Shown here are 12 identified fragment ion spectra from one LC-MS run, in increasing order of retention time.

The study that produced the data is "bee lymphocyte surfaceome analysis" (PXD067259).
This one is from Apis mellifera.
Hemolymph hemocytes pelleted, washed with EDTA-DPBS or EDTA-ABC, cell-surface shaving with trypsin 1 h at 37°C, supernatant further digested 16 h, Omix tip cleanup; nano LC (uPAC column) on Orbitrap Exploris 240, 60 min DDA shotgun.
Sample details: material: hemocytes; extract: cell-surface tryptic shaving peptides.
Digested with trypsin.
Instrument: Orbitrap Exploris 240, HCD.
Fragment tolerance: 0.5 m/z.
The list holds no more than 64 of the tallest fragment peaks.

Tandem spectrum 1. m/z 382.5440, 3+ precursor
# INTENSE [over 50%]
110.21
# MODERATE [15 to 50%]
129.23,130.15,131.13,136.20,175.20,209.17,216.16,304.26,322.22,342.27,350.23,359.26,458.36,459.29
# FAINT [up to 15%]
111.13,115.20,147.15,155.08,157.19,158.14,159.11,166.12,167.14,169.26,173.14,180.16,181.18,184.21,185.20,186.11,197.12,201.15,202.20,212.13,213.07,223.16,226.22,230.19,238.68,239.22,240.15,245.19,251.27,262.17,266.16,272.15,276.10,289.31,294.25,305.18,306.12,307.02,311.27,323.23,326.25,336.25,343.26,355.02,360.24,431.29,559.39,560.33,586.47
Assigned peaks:
mz,ion
175.20,y1
262.17,y2
359.26,y3
458.36,y4
559.39,y5
209.17,b2
322.22,b3
157.19,y1-H2O
245.19,y2-NH3
342.27,y3-NH3
304.26,b3-H2O
110.21,imm. H
360.24,y3 iso1
Shortlist:
1) HALHQTVPSR - very strong, 99%
Molecular formula: C49H80N18O14 | Share of listed intensity explained: 39% | Species: Apis mellifera | Order not fixed by the main ion series: H1-A2, H4-Q5

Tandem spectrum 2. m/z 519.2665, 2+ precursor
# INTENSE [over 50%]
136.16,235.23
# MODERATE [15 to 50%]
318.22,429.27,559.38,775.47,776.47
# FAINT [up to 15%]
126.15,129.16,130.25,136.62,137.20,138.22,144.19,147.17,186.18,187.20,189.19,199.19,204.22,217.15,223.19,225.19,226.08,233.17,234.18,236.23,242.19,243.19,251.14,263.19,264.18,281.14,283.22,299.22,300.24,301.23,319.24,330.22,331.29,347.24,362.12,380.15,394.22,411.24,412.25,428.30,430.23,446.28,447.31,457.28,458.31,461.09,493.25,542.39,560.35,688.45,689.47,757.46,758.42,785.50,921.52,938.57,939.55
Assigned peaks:
mz,ion
147.17,y1
204.22,y2
318.22,y3
446.28,y4
559.38,y5
688.45,y6
775.47,y7
938.57,y8
263.19,b2
129.16,y1-H2O
186.18,y2-H2O
301.23,y3-NH3
428.30,y4-H2O
429.27,y4-NH3
542.39,y5-NH3
757.46,y7-H2O
758.42,y7-NH3
921.52,y8-NH3
235.23,a2
136.16,imm. Y
430.23,y4-NH3 iso1
447.31,y4 iso1
560.35,y5 iso1
689.47,y6 iso1
776.47,y7 iso1
939.55,y8 iso1
Shortlist:
1) VYSEIQNGK - very strong, 99%
Molecular formula: C45H72N12O16 | Share of listed intensity explained: 76% | Species: Apis mellifera | Order not fixed by the main ion series: none

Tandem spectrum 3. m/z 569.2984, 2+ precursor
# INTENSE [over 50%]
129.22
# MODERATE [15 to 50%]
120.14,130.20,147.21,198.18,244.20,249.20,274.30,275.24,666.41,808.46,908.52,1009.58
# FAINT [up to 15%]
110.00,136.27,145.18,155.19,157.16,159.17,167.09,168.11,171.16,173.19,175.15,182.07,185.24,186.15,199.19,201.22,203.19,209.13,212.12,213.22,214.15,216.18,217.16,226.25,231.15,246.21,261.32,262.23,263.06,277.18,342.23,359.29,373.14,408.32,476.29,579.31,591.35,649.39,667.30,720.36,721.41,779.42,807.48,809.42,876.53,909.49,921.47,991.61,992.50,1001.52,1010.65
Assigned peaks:
mz,ion
147.21,y1
261.32,y2
408.32,y3
579.31,y5
666.41,y6
779.42,y7
908.52,y8
1009.58,y9
359.29,b3
129.22,y1-H2O
244.20,y2-NH3
649.39,y6-NH3
992.50,y9-NH3
212.12,b2-H2O
213.22,b2-NH3
342.23,b3-NH3
120.14,imm. F
667.30,y6 iso1
909.49,y8 iso1
1010.65,y9 iso1
Shortlist:
1) KTEISGNFNK - very strong, 99%
Molecular formula: C49H80N14O17 | Share of listed intensity explained: 46% | Species: Apis mellifera | Order not fixed by the main ion series: G6-N7

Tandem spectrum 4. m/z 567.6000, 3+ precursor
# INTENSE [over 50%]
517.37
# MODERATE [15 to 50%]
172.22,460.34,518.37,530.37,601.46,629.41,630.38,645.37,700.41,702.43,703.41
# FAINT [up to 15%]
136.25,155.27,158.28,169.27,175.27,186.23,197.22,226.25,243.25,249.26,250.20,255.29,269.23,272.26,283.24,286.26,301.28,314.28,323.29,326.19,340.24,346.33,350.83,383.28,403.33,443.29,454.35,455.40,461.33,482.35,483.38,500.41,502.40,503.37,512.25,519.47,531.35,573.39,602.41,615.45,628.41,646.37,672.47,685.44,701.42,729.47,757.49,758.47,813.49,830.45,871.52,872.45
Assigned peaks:
mz,ion
175.27,y1
346.33,y3
403.33,y4
460.34,y5
517.37,y6
645.37,y7
323.29,y7^2
702.43,y8
830.45,y9
197.22,b2
482.35,b7
629.41,b8
700.41,b9
757.49,b10
871.52,b11
158.28,y1-NH3
272.26,y2-NH3
443.29,y5-NH3
628.41,y7-NH3
685.44,y8-NH3
813.49,y9-NH3
169.27,a2
226.25,a3
283.24,a4
454.35,a7
672.47,a9
500.41,b12^2 or y6-NH3
461.33,y5 iso1
518.37,y6 iso1
630.38,b8 iso1
646.37,y7 iso1
701.42,b9 iso1
703.41,y8 iso1
758.47,b10 iso1
872.45,b11 iso1
Shortlist:
1) VPGGGGGFAGNQGQGGGGNR - very strong, 99%
Molecular formula: C68H105N27O25 | Share of listed intensity explained: 69% | Species: Apis mellifera | Order not fixed by the main ion series: V1-P2, G18-N19

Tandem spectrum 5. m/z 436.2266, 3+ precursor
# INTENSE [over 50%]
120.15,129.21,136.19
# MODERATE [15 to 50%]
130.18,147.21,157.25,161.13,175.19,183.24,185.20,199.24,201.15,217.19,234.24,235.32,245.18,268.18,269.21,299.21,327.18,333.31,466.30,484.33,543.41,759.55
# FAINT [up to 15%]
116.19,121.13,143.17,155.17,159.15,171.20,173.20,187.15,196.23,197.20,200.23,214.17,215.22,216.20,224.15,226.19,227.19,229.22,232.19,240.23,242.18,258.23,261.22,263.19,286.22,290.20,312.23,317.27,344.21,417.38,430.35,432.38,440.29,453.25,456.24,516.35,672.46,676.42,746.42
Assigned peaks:
mz,ion
147.21,y1
234.24,y2
333.31,y3
432.38,y4
676.42,y6
286.22,b2
484.33,b4
746.42,b6
129.21,y1-H2O
268.18,b2-H2O
269.21,b2-NH3
466.30,b4-H2O
258.23,a2
120.15,imm. F
Shortlist:
1) ERPTFDEVVSK - very strong, 99%
Molecular formula: C57H91N15O20 | Share of listed intensity explained: 35% | Species: Apis mellifera | Order not fixed by the main ion series: E1-R2, P3-T4

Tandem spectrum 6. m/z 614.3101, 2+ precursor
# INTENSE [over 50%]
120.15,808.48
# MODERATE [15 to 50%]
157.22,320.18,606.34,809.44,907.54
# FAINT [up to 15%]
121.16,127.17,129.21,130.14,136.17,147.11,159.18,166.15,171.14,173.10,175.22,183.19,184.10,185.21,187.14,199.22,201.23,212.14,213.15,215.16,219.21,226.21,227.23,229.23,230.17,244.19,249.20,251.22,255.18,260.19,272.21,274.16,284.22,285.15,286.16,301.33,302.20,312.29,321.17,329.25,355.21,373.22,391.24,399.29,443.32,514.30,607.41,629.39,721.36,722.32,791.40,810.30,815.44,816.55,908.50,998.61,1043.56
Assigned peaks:
mz,ion
147.11,y1
244.19,y2
301.33,y3
514.30,y5
629.39,y6
815.44,y7
1043.56,y9
185.21,b2
129.21,y1-H2O
226.21,y2-H2O
227.23,y2-NH3
284.22,y3-NH3
157.22,a2
159.18,imm. W
Shortlist:
1) AINNWDNVGPK - strong, 90%
Molecular formula: C54H82N16O17 | Share of listed intensity explained: 17% | Species: Apis mellifera | Order not fixed by the main ion series: A1-I2, N7-V8

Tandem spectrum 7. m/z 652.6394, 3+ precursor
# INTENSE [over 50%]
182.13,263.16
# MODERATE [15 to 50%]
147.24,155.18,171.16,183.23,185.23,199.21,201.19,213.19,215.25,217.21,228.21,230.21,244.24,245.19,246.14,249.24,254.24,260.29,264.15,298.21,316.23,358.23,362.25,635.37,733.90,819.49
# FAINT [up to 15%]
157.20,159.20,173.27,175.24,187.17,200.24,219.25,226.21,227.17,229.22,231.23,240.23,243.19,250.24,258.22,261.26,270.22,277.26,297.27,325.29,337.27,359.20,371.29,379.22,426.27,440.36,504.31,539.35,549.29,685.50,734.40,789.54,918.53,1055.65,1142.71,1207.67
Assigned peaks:
mz,ion
147.24,y1
260.29,y2
504.31,y4
819.49,y7
918.53,y8
1055.65,y9
1142.71,y10
685.50,y13^2
733.90,y14^2
263.16,b2
362.25,b3
371.29,y3-H2O
245.19,b2-H2O
Shortlist:
1) DM(+15.99)VQPGVASHVEGEDEIK - very strong, 99%
Molecular formula: C81H130N22O32S | Share of listed intensity explained: 28% | Species: Apis mellifera | Order not fixed by the main ion series: D1-M2, G6-A8, E12-E14, D15-E16

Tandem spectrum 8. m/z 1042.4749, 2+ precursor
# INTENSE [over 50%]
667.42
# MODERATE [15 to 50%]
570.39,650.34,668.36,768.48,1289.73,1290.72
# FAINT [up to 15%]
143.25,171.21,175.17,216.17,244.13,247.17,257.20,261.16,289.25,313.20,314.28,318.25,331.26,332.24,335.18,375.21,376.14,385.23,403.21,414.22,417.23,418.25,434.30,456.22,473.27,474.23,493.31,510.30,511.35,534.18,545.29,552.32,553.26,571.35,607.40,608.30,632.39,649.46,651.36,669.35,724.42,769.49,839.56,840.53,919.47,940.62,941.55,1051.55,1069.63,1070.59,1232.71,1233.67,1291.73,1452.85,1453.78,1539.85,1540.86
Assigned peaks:
mz,ion
175.17,y1
289.25,y2
473.27,y4
570.39,y5
667.42,y6
768.48,y7
839.56,y8
940.62,y9
1069.63,y10
1232.71,y11
1289.73,y12
1452.85,y13
1539.85,y14
171.21,b2
417.23,b4
545.29,b5
632.39,b6
456.22,y4-NH3
552.32,y5-H2O
649.46,y6-H2O
650.34,y6-NH3
1051.55,y10-H2O
143.25,a2
474.23,y4 iso1
571.35,y5 iso1
651.36,y6-NH3 iso1
668.36,y6 iso1
769.49,y7 iso1
840.53,y8 iso1
941.55,y9 iso1
1070.59,y10 iso1
1233.67,y11 iso1
1290.72,y12 iso1
1453.78,y13 iso1
1540.86,y14 iso1
Shortlist:
1) VAMDQSYGYETATPPPSNR - very strong, 99%
Molecular formula: C89H134N24O32S | Share of listed intensity explained: 77% | Species: Apis mellifera | Order not fixed by the main ion series: V1-A2, M3-D4, P16-S17

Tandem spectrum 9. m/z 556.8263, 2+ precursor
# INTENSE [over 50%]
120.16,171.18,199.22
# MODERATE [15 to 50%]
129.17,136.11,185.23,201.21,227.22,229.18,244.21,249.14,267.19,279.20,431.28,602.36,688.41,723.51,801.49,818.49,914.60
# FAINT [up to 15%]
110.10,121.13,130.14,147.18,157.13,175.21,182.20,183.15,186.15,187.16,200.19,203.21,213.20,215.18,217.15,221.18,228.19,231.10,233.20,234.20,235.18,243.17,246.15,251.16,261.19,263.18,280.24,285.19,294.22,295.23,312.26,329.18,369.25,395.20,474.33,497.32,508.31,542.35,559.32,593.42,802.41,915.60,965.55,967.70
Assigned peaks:
mz,ion
147.18,y1
294.22,y2
431.28,y3
559.32,y4
688.41,y5
801.49,y6
914.60,y7
199.22,b2
312.26,b3
129.17,y1-H2O
542.35,y4-NH3
171.18,a2
110.10,imm. H
120.16,imm. F
802.41,y6 iso1
915.60,y7 iso1
Shortlist:
1) VVILEQHFK - very strong, 99%
Molecular formula: C53H85N13O13 | Share of listed intensity explained: 40% | Species: Apis mellifera | Order not fixed by the main ion series: none

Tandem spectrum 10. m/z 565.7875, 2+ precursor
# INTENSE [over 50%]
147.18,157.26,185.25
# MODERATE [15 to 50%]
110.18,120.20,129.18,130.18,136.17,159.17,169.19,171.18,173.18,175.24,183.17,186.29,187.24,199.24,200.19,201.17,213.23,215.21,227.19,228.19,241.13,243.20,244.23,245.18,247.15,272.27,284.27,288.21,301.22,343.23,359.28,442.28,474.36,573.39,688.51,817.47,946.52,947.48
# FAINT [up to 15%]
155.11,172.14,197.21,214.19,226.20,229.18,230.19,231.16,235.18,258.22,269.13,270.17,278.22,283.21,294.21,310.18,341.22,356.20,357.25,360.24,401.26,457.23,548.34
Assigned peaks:
mz,ion
175.24,y1
288.21,y2
359.28,y3
474.36,y4
573.39,y5
688.51,y6
817.47,y7
946.52,y8
185.25,b2
157.26,a2 or y1-H2O
947.48,y8 iso1
Shortlist:
1) ALEEDVDALR - very strong, 99%
Molecular formula: C47H79N13O19 | Share of listed intensity explained: 30% | Species: Apis mellifera | Order not fixed by the main ion series: A1-L2

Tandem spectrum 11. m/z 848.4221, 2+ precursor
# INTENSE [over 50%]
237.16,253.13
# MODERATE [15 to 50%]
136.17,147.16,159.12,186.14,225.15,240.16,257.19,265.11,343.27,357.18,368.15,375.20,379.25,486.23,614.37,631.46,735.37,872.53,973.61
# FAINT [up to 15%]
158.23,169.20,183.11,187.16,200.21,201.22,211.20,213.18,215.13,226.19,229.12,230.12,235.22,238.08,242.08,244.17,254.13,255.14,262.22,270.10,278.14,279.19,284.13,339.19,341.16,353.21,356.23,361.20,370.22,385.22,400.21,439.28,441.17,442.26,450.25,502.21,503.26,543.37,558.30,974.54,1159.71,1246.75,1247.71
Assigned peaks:
mz,ion
147.16,y1
262.22,y2
375.20,y3
503.26,y4
631.46,y5
872.53,y7
973.61,y8
1159.71,y9
1246.75,y10
265.11,b2
379.25,b3
450.25,b4
244.17,y2-H2O
357.18,y3-H2O
614.37,y5-NH3
361.20,b3-H2O
237.16,a2
136.17,imm. Y
159.12,imm. W
974.54,y8 iso1
Shortlist:
1) TYNASWTLQQQLDK - very strong, 99%
Molecular formula: C75H114N20O25 | Share of listed intensity explained: 42% | Species: Apis mellifera | Order not fixed by the main ion series: T1-Y2, L8-Q9

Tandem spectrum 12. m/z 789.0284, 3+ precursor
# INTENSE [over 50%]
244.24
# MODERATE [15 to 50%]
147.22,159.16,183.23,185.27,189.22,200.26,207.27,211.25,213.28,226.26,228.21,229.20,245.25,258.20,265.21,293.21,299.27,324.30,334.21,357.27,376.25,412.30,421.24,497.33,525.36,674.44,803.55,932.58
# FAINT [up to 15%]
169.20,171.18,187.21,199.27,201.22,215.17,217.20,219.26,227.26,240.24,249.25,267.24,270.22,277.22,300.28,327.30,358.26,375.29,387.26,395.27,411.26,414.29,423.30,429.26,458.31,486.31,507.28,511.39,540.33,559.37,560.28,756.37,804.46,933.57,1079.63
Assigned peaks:
mz,ion
147.22,y1
244.24,y2
357.27,y3
458.31,y4
559.37,y5
674.44,y6
803.55,y7
932.58,y8
1079.63,y9
540.33,y9^2
189.22,b2
756.37,b6
226.26,y2-H2O
171.18,b2-H2O
334.21,b3-H2O
324.30,a3
804.46,y7 iso1
933.57,y8 iso1
Shortlist:
1) STYEQFVEGTGSFEEDTTLPK - very strong, 99%
Molecular formula: C104H153N23O40 | Share of listed intensity explained: 34% | Species: Apis mellifera | Order not fixed by the main ion series: S1-T2, Y3-F6, V7-S12